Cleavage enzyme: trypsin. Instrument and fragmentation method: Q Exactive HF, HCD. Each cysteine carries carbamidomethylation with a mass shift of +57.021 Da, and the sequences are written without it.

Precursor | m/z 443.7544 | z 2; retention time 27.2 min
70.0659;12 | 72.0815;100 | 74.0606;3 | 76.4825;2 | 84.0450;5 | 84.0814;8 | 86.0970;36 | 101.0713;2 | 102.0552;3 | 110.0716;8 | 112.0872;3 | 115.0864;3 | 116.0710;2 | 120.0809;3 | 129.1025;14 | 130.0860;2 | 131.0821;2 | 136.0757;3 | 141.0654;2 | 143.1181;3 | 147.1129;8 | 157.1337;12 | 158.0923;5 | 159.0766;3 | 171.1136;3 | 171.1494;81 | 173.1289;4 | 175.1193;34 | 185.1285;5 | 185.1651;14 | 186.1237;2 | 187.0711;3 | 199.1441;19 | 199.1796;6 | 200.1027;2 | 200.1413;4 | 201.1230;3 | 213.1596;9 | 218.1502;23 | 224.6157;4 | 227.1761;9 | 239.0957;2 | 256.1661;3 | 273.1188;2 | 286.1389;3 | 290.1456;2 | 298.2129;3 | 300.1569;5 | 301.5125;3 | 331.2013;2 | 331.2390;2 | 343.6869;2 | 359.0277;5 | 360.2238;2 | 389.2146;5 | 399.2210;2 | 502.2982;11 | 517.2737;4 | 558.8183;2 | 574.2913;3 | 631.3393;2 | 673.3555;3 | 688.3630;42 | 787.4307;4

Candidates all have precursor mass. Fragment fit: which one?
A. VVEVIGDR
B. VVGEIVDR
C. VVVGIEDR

The answer is VVGEIVDR, option B. Compare the matched b and y ions: 5 for A, 9 for B and 6 for C.

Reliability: 99%
Interpreted peaks:
  72.0815 imm(V)
  84.0450 imm(E-H2O)
  86.0970 imm(L/I)
  102.0552 imm(E)
  112.0872 imm(R-NH3)
  158.0923 y1-NH3
  159.0766 int(GE-CO)
  171.1494 a2
  175.1193 y1
  185.1651 int(IV-CO)
  187.0711 int(GE)
  199.1441 b2
  213.1596 int(IV)
  256.1661 b3
  273.1188 y2-NH3
  286.1389 int(VGE)
  290.1456 y2
  300.1569 int(GEI)
  389.2146 y3
  399.2210 int(VGEI)
  502.2982 y4
  631.3393 y5
  688.3630 y6
  787.4307 y7